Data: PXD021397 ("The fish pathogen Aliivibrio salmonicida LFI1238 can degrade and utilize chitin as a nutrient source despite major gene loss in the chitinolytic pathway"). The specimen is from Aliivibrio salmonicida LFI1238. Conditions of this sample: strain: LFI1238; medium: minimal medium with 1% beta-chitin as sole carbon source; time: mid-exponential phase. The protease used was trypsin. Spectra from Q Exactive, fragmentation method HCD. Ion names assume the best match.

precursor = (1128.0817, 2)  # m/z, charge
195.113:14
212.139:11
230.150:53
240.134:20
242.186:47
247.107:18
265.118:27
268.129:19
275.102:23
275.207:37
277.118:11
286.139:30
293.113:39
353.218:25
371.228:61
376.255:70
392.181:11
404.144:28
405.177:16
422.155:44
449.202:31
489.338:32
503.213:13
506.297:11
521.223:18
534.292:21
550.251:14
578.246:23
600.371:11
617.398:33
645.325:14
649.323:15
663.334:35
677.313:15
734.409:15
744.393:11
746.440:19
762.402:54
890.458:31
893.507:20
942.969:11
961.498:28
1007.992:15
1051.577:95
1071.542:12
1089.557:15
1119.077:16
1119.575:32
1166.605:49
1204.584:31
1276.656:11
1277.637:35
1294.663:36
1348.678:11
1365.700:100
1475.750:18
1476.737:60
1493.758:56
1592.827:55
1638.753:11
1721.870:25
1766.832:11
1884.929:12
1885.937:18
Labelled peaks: 275.21 y2 +KK, 376.26 y3 +T, 489.34 y4 +I, 617.40 y5 +Q, 746.44 y6 +E, 893.51 y7 +F, 1051.58 y9 +GT, 1166.61 y10 +D, 1294.66 y11 +Q, 1365.70 y12 +A, 1493.76 y13 +Q, 1592.83 y14 +V, 1721.87 y15 +E, 1884.93 y16 +Y, 942.97 y16(2+), 1071.54 y18(2+) +KE, 242.19 b2 +LK, 371.23 b3 +E, 534.29 b4 +Y, 663.33 b5 +E, 762.40 b6 +V, 890.46 b7 +Q, 961.50 b8 +A, 1089.56 b9 +Q, 1204.58 b10 +D, 1638.75 b14, 1766.83 b15 +Q, 600.37 y5-17, 1276.66 y11-18, 1277.64 y11-17, 1348.68 y12-17, 1475.75 y13-18, 1476.74 y13-17, 353.22 b3-18, 645.33 b5-18, 744.39 b6-18, 506.30 a4, 734.41 a6, 1119.08 prec-18(2+), 1119.58 prec-17(2+), 212.14 TK-18 internal, 230.15 TK internal, 265.12 EY-28 internal, 275.10 EY-18 internal, 277.12 FE internal, 293.11 EY internal, 392.18 YEV internal, 404.14 EYE-18 internal, 405.18 FEQ internal, 422.16 EYE internal, 521.22 EYEV internal, 550.25 KEYE internal, 1885.94 y16+i
Candidates:
* LKEYEVQAQDGTFEQITKK - 99%
Modified residues: none | Calculated monoisotopic mass: 2254.1481 Da | Error: +0.3 ppm | Bonds covered: 16 of 18 | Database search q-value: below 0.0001 | From protein: Small ribosomal subunit protein uS2 (rpsB, B6EK57) | Neutral mass: 2254.149 Da | Residues whose order the peaks leave open: G11-T12